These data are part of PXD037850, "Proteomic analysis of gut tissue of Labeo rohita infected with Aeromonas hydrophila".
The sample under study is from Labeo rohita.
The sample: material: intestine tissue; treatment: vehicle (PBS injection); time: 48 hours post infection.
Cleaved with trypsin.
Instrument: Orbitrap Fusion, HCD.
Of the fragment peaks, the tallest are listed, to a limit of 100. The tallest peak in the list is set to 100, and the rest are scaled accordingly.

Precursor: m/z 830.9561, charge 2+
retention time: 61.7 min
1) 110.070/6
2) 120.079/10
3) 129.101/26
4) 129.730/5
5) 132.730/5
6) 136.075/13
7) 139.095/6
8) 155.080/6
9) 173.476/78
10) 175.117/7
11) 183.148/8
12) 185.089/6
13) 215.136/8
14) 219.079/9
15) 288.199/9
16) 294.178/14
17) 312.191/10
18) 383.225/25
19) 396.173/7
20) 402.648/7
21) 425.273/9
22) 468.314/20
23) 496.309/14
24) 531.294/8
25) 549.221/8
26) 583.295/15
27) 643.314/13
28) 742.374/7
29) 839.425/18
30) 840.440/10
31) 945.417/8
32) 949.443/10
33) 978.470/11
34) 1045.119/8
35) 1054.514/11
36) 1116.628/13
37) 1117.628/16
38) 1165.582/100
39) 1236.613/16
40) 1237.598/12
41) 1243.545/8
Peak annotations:
m/z 175.117: y1
m/z 183.148: a2
m/z 294.178: b3-18
m/z 312.191: b3
m/z 383.225: internal PTLA
m/z 425.273: b4
m/z 468.314: a5
m/z 496.309: b5
m/z 583.295: y12(2+)
m/z 643.314: y6
m/z 742.374: y7
m/z 839.425: y8
m/z 1165.582: y12
m/z 1236.613: y13
Peptide: LPTLAPAGTPVPGGEQR
Probability correct: 0.90
Mods: none | Formula: C73H121N21O23 | Error: +1.9 ppm | Share of listed intensity explained: 46% | Bond coverage: 7 of 16 | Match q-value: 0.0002 | Observed mass: 1659.898 Da